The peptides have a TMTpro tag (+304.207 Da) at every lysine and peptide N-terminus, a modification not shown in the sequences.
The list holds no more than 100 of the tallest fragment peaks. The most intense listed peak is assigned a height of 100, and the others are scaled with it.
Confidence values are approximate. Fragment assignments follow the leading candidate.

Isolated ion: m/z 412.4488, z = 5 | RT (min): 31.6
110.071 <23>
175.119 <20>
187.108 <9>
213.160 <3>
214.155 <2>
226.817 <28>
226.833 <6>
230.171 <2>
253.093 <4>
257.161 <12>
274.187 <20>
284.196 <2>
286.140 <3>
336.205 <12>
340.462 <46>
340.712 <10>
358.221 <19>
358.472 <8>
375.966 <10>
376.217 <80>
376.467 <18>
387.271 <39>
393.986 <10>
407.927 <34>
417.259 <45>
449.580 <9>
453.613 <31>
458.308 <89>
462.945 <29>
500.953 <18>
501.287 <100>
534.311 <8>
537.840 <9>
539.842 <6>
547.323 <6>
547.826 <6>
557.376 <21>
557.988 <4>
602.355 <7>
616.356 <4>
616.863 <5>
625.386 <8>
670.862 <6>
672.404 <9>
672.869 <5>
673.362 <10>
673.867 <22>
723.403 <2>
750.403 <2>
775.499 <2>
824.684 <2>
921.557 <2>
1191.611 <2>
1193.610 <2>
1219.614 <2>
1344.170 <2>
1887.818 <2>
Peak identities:
immonium H: 110.071
y1+: 175.119
internal IV: 213.160
internal HD: 253.093
y2-NH3+: 257.161
y2+: 274.187
internal VAI: 284.196
internal DVA: 286.140
y3+: 387.271
b5+++: 417.259
y4+: 458.308
b6+++: 462.945
b7+++: 501.287
b8+++: 534.311
y5+: 557.376
b9+++: 557.988
b5++: 625.386
y6+: 672.404
Peptide: RKNNQHDVAIVR
Confidence in the match: 99%
Monoisotopic mass: 2057.2103 Da
Error: -1.3 ppm
Share of listed intensity explained: 49%
Bonds covered: 7 of 11
Precursor neutral mass: 2057.208 Da
Order not shown by the fragments: R1-Q5

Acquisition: Protease used: trypsin. Spectra were acquired on Orbitrap Fusion Lumos.